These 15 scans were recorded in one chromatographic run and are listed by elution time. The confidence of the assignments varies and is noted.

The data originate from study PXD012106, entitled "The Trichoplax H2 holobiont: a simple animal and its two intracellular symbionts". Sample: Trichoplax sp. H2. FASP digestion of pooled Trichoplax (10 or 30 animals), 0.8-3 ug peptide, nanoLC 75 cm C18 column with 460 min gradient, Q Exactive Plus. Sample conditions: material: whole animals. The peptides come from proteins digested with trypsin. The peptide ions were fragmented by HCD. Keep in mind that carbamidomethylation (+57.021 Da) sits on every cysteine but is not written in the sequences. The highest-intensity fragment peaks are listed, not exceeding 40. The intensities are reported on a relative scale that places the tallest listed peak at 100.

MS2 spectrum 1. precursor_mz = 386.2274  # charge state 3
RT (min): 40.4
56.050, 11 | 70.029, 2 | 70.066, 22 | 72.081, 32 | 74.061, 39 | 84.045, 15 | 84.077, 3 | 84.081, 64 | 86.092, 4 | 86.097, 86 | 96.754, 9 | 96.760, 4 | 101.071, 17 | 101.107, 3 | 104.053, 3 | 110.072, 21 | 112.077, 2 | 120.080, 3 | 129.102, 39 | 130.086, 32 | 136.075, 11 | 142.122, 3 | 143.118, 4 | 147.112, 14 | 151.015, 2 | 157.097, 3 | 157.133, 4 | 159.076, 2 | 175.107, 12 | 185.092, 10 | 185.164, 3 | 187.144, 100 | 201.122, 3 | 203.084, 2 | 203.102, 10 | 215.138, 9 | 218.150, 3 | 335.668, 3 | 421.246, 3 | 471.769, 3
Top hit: TLTTLTNHKK 0.75
Precursor neutral mass: 1155.660 Da
Assigned peaks: {"y1++": 74.06, "imm K-NH3": 84.08, "imm L/I": 86.10, "imm K": 101.11, "imm H": 110.07, "y1-H2O": 129.10, "y1-NH3": 130.09, "y1": 147.11, "int(TT-CO)": 175.11, "int(TT-H2O)": 185.09, "a2": 187.14, "int(TT)": 203.10, "b2": 215.14, "y7++": 421.25, "y8++": 471.77}

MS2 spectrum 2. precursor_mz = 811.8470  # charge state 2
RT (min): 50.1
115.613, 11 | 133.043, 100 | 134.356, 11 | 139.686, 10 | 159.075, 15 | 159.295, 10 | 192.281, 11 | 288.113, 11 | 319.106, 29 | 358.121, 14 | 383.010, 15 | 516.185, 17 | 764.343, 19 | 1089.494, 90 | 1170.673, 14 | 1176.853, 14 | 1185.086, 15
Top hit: SACSQPDICQNQSK 0.90
Chemical formula: C62H103N21O26S2; Precursor neutral mass: 1621.679 Da; Stretches of unproven order: S1-A2, S4-Q5, P6-I8, C9-K14
Assigned peaks: {"imm C(cam)": 133.04, "b2": 159.08, "b3": 319.11, "b5-H2O": 516.19, "y6": 764.34, "y9": 1089.49}

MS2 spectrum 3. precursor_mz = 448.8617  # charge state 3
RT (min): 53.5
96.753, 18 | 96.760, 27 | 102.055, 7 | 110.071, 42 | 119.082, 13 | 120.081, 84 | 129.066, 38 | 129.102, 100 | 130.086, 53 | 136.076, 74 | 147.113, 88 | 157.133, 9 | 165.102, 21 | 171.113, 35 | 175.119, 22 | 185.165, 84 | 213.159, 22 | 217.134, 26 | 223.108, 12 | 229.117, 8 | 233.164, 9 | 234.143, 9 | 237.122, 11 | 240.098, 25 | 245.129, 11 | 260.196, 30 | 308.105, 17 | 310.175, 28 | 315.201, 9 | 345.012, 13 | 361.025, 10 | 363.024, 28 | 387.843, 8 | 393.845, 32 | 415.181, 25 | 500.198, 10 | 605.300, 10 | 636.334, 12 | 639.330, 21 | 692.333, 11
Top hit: TPFCM(ox)SGTHYK 0.99
Chemical formula: C58H85N15O18S2; Precursor neutral mass: 1343.563 Da; Stretches of unproven order: P2-F3, C4-M5, G7-H9
Assigned peaks: {"imm H": 110.07, "imm F": 120.08, "y1-H2O": 129.10, "y1-NH3": 130.09, "imm Y": 136.08, "y1": 147.11, "a2": 171.11, "y2": 310.18, "y10+++": 415.18, "y8++": 500.20, "y5": 605.30, "y6": 692.33}

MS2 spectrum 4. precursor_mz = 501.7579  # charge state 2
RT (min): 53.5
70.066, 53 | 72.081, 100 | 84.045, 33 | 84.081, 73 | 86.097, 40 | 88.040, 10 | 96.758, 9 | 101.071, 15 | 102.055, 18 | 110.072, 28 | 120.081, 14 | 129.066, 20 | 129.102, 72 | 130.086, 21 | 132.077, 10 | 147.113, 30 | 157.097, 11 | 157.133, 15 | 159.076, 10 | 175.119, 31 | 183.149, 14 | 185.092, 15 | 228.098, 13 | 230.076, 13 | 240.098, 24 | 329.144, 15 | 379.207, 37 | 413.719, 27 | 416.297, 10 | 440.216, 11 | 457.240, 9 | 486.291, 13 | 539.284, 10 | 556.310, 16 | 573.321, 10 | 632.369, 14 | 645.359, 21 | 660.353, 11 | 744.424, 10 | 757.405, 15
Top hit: ASSPSSPLEK 0.99
Chemical formula: C42H71N11O17; Precursor neutral mass: 1001.501 Da; Stretches of unproven order: A1-S2, P7-E9
Assigned peaks: {"imm P": 70.07, "imm E-H2O": 84.05, "imm K-NH3": 84.08, "imm L/I": 86.10, "imm E": 102.06, "y1-H2O": 129.10, "y1-NH3": 130.09, "y1": 147.11, "b2": 159.08, "b3-H2O": 228.10, "y7++": 379.21, "y8-H2O++": 413.72, "y4": 486.29, "y5": 573.32, "y6": 660.35, "y7": 757.41}

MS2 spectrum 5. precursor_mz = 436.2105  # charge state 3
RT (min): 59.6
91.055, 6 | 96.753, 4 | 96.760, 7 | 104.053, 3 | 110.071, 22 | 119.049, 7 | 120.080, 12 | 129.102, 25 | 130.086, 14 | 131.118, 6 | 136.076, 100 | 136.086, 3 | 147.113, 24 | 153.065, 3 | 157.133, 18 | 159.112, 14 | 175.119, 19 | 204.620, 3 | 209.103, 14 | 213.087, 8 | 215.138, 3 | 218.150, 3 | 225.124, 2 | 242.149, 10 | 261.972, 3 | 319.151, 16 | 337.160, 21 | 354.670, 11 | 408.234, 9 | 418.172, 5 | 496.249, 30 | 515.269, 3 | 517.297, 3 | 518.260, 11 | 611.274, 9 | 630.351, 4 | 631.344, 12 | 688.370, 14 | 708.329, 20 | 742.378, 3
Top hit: HAQVYPDGTYR 0.99
Chemical formula: C58H83N17O18; Precursor neutral mass: 1305.610 Da; Stretches of unproven order: H1-A2, V4-Y5, G8-Y10
Assigned peaks: {"imm H": 110.07, "imm Y": 136.08, "y1": 175.12, "b2": 209.10, "int(PD)": 213.09, "b3-H2O": 319.15, "b3": 337.16, "y6++": 354.67, "y4": 496.25, "y5": 611.27, "y6": 708.33}

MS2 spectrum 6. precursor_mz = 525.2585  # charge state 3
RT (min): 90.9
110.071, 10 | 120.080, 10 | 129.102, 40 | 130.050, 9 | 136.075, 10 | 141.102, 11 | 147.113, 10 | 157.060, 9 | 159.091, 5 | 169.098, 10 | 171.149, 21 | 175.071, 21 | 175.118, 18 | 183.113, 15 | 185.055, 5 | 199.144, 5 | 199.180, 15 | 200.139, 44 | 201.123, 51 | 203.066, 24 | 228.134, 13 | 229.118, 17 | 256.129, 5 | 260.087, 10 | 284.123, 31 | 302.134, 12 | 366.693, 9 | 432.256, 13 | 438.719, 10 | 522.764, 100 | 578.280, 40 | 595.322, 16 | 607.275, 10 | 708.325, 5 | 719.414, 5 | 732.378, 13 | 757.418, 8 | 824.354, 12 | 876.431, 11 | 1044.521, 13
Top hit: DSVVEPAGSHYGTVR 0.99
Chemical formula: C67H104N20O24; Precursor neutral mass: 1572.754 Da; Stretches of unproven order: D1-S2, V4-E5, P6-A7, G8-S9, G12-V14
Assigned peaks: {"imm H": 110.07, "imm Y": 136.08, "int(PA-CO)": 141.10, "int(PA)": 169.10, "int(VV-CO)": 171.15, "a2": 175.07, "y1": 175.12, "int(TV-H2O)": 183.11, "b2-H2O": 185.06, "int(VV)": 199.14, "int(TV)": 201.12, "b2": 203.07, "int(VE)": 229.12, "b3-H2O": 284.12, "b3": 302.13, "y6++": 366.69, "y4": 432.26, "y8++": 438.72, "y10++": 522.76, "y11-H2O++": 578.28, "y5": 595.32, "y6": 732.38, "y8": 876.43, "y10": 1044.52}

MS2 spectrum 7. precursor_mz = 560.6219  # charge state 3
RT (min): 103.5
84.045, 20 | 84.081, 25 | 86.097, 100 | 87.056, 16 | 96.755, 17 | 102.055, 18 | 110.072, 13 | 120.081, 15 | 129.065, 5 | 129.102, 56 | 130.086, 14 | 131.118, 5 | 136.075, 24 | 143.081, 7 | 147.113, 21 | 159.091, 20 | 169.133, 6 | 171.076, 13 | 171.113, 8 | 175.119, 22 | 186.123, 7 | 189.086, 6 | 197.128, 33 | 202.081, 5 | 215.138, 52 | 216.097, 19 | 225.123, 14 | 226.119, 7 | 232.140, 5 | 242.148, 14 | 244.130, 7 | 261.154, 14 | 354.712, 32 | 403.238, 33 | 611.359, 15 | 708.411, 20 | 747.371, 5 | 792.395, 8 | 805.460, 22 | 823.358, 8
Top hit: ELSTSGWNPPPPNRK 0.90
Chemical formula: C74H114N22O23; Precursor neutral mass: 1678.844 Da; Stretches of unproven order: E1-N8, P11-R14
Assigned peaks: {"imm E-H2O": 84.05, "imm K-NH3": 84.08, "imm L/I": 86.10, "imm N": 87.06, "a1": 102.06, "y1-H2O": 129.10, "y1-NH3": 130.09, "y1": 147.11, "imm W": 159.09, "int(ST-H2O)": 171.08, "int(ST)": 189.09, "a2": 215.14, "b2-H2O": 225.12, "y6++": 354.71, "y7++": 403.24, "y5": 611.36, "y6": 708.41, "y7": 805.46}

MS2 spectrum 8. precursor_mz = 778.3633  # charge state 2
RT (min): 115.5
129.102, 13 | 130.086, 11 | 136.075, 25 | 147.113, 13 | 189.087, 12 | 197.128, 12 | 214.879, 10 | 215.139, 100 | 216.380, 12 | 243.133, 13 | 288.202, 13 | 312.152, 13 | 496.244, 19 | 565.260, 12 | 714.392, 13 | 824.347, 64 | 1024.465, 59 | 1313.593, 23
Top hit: EISTTSISSCDEVK 0.90
Chemical formula: C62H106N16O28S; Precursor neutral mass: 1554.712 Da; Stretches of unproven order: E1-I2, S3-T5, S6-I7, S8-V13
Assigned peaks: {"y1-H2O": 129.10, "y1-NH3": 130.09, "y1": 147.11, "int(ST)": 189.09, "a2": 215.14, "b2": 243.13, "b3-H2O": 312.15, "y7": 824.35, "y9": 1024.47, "y12": 1313.59}

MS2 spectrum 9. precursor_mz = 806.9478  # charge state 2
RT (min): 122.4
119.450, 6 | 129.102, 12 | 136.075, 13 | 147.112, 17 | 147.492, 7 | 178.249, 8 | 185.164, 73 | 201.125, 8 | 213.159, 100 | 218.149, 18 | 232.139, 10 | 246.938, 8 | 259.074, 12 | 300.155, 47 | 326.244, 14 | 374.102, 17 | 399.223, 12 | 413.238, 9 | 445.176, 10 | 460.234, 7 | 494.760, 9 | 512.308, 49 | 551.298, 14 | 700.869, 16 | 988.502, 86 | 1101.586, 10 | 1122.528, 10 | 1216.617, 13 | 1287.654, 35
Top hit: VIIADLPNSKGDATAK 0.90
Chemical formula: C70H121N19O24; Precursor neutral mass: 1611.881 Da; Stretches of unproven order: V1-I2, P7-T14
Assigned peaks: {"y1-H2O": 129.10, "y1": 147.11, "a2": 185.16, "y2-NH3": 201.13, "b2": 213.16, "y2": 218.15, "int(IAD)": 300.16, "b3": 326.24, "int(IIAD)": 413.24, "y10++": 494.76, "b5": 512.31, "y11++": 551.30, "y14++": 700.87, "y10": 988.50, "y11": 1101.59, "y12": 1216.62, "y13": 1287.65}

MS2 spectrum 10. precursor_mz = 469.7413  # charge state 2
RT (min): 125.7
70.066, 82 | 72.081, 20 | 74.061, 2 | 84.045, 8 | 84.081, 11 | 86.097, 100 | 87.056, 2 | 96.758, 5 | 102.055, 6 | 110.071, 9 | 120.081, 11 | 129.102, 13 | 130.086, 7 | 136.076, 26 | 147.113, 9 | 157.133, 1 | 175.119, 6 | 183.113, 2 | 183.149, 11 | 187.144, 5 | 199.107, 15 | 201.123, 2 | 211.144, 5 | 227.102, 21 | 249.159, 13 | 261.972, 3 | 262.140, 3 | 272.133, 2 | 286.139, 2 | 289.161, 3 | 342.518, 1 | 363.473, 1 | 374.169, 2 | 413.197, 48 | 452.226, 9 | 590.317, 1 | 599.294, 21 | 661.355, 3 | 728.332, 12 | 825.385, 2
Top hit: LPEFYNR 0.99
Chemical formula: C44H63N11O12; Precursor neutral mass: 937.468 Da; Stretches of unproven order: none
Assigned peaks: {"imm P": 70.07, "imm E-H2O": 84.05, "imm L/I": 86.10, "imm N": 87.06, "imm E": 102.06, "imm F": 120.08, "imm Y": 136.08, "y1": 175.12, "a2": 183.15, "int(PE-CO)": 199.11, "b2": 211.14, "int(PE)": 227.10, "y2-NH3": 272.13, "y2": 289.16, "int(PEF)": 374.17, "y6++": 413.20, "y3": 452.23, "y4": 599.29, "y5": 728.33, "y6": 825.39}

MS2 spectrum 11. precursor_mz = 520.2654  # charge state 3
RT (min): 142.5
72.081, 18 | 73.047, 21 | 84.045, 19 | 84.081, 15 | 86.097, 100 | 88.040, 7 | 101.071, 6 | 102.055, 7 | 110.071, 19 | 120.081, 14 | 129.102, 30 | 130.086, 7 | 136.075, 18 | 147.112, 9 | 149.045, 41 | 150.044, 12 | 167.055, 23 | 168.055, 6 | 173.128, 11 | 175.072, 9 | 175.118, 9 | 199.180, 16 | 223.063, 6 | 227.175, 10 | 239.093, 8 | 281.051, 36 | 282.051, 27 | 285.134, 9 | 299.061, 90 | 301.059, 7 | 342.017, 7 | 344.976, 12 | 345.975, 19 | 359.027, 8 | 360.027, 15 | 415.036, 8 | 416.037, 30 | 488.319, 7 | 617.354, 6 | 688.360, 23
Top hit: LLECNQLGENQIK 0.90
Chemical formula: C65H111N19O23S; Precursor neutral mass: 1557.774 Da; Stretches of unproven order: E3-L7, G8-I12
Assigned peaks: {"imm E-H2O": 84.05, "imm K-NH3": 84.08, "imm L/I": 86.10, "imm Q": 101.07, "imm E": 102.06, "y1-H2O": 129.10, "y1-NH3": 130.09, "y1": 147.11, "a2": 199.18, "b2": 227.18, "y6": 688.36}

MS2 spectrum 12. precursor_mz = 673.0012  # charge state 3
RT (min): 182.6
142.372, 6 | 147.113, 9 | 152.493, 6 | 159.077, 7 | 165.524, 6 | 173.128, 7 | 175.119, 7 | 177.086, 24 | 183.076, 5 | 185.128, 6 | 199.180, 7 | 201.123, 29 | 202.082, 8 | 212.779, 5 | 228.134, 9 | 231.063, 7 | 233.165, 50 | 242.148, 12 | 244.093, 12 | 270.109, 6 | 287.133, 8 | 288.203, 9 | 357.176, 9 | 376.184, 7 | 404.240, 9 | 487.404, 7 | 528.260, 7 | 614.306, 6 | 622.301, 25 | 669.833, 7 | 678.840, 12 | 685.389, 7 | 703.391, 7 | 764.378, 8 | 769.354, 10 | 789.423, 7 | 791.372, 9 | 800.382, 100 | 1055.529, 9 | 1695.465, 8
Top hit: FIDKDGIHETSLQDIQAS 0.90
Chemical formula: C87H137N23O32; Precursor neutral mass: 2015.982 Da; Stretches of unproven order: F1-D3, K4-I7, H8-E9, T10-S11, Q13-D14, I15-Q16, A17-S18
Assigned peaks: {"y2-H2O": 159.08, "int(SL-CO)": 173.13, "y2": 177.09, "int(SL)": 201.12, "a2": 233.17, "int(LQ)": 242.15, "int(QD)": 244.09, "y3-H2O": 287.13, "int(LQD)": 357.18, "b3": 376.18, "b9++": 528.26, "b11++": 622.30, "b12-H2O++": 669.83, "b12++": 678.84, "b7": 789.42, "b14-H2O++": 791.37, "b14++": 800.38, "b9": 1055.53}

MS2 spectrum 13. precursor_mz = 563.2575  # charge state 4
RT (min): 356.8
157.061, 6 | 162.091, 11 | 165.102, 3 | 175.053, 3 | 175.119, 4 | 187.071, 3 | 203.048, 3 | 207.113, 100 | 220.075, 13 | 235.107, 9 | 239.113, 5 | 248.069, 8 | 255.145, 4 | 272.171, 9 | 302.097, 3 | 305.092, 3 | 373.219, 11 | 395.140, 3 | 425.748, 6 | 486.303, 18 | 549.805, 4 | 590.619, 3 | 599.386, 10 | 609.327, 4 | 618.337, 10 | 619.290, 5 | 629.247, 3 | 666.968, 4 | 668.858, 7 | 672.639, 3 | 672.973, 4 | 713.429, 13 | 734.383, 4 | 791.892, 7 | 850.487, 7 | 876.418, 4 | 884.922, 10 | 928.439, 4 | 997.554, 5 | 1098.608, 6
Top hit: SFCSGEDMTHTFHNLLTPR 0.99
Chemical formula: C96H144N28O31S2; Precursor neutral mass: 2249.001 Da; Stretches of unproven order: S1-F2, G5-E6
Assigned peaks: {"y1": 175.12, "int(GE)": 187.07, "a2": 207.11, "int(CS-CO)": 220.08, "b2": 235.11, "int(TH)": 239.11, "int(CS)": 248.07, "y2-NH3": 255.15, "y2": 272.17, "int(GED)": 302.10, "int(CSG)": 305.09, "y3": 373.22, "b3": 395.14, "y7++": 425.75, "y4": 486.30, "y9++": 549.81, "y5": 599.39, "y10-H2O++": 609.33, "y10++": 618.34, "y16+++": 619.29, "y11++": 668.86, "y17+++": 672.64, "y17+++ 13C": 672.97, "y6": 713.43, "y12++": 734.38, "y13++": 791.89, "y7": 850.49, "y15-NH3++": 876.42, "y15++": 884.92, "y16++": 928.44, "y8": 997.55, "y9": 1098.61}

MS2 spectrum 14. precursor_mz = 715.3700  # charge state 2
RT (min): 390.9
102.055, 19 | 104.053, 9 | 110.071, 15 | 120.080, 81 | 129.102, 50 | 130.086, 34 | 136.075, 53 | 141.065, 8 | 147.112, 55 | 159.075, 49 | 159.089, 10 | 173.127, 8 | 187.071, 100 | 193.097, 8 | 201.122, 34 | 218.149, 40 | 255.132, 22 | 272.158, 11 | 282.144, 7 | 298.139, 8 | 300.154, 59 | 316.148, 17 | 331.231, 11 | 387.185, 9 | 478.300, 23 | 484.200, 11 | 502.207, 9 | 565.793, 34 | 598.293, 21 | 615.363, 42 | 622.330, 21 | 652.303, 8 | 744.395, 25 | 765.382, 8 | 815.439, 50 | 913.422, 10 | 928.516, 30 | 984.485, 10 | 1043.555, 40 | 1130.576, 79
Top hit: DALSDLAEHFLAK 0.99
Chemical formula: C64H100N16O21; Precursor neutral mass: 1428.725 Da; Stretches of unproven order: D1-A2
Assigned peaks: {"imm E": 102.06, "imm H": 110.07, "imm F": 120.08, "y1-H2O": 129.10, "y1-NH3": 130.09, "y1": 147.11, "a2": 159.08, "b2": 187.07, "y2-NH3": 201.12, "y2": 218.15, "a3": 272.16, "b3-H2O": 282.14, "int(LSD-H2O)": 298.14, "b3": 300.15, "int(LSD)": 316.15, "y3": 331.23, "b4": 387.19, "y4": 478.30, "b5-H2O": 484.20, "b5": 502.21, "y10++": 565.79, "y5": 615.36, "y11++": 622.33, "y6": 744.40, "y7": 815.44, "y8": 928.52, "y9": 1043.56, "y10": 1130.58}

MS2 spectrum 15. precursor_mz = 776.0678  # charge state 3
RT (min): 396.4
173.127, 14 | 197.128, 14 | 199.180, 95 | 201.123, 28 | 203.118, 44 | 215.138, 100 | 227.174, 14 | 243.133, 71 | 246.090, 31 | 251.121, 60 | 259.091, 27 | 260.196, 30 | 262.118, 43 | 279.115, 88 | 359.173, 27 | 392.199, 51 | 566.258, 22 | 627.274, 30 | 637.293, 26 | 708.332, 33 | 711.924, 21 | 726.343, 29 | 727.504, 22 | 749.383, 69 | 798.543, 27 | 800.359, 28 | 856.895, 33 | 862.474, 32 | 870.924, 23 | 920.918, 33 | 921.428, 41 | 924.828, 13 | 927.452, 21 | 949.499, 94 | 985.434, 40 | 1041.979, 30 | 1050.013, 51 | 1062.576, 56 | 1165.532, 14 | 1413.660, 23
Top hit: FMIFPANSQEVISITQMEIK 0.90
Chemical formula: C105H168N24O31S2; Precursor neutral mass: 2325.182 Da; Stretches of unproven order: F1-M2, F4-E10, T15-E18, I19-K20
Assigned peaks: {"a2": 251.12, "y2": 260.20, "b2": 279.12, "b3": 392.20, "int(PANSQE)": 627.27, "y6": 749.38, "y7": 862.47, "y8": 949.50, "y9": 1062.58, "b10": 1165.53}